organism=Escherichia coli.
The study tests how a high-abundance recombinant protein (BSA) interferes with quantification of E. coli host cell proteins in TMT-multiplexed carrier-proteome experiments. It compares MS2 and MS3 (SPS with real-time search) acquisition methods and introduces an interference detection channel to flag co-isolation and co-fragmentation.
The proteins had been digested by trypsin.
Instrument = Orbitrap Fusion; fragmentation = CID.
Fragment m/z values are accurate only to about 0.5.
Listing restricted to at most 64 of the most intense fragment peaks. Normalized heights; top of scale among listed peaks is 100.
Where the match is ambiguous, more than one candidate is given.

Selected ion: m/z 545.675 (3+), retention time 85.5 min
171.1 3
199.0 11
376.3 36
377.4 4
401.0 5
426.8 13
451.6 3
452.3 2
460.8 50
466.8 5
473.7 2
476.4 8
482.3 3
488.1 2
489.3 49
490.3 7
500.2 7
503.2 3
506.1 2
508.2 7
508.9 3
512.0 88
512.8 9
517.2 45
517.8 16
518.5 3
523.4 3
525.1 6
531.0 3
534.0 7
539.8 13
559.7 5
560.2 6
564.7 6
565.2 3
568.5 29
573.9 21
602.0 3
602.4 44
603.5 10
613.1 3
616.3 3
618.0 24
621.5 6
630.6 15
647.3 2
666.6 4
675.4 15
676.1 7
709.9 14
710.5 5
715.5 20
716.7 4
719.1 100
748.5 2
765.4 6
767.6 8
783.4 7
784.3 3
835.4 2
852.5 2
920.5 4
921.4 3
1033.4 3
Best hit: TPSDVLAVHLLLK(+229.16), very strong, 99%
PTMs: a TMT 6/10/11-plex tag on K13; Chemical formula: C73[13C]4H132N17[15N]O20; Monoisotopic mass: 1633.9970 Da; Share of listed intensity explained: 83%; Bond coverage: 12 of 12; Protein's organism: Escherichia coli; Precursor neutral mass: 1634.003 Da
Assigned peaks:
376.3	y1
489.3	y2
602.4	y3
715.5	y4
852.5	y5
426.8	y5 2+
476.4	y6 2+
512.0	y7 2+
568.5	y8 2+
618.0	y9 2+
675.4	y10 2+
719.1	y11 2+
767.6	y12 2+
199.0	b2
401.0	b4
500.2	b5
783.4	b8
920.5	b9
460.8	b9 2+
517.2	b10 2+
573.9	b11 2+
630.6	b12 2+
709.9	y11-H2O 2+
482.3	b5-H2O
765.4	b8-H2O
171.1	a2
539.8	prec-H2O 3+
377.4	y1 isotope
490.3	y2 isotope
603.5	y3 isotope
784.3	b8 isotope
921.4	b9 isotope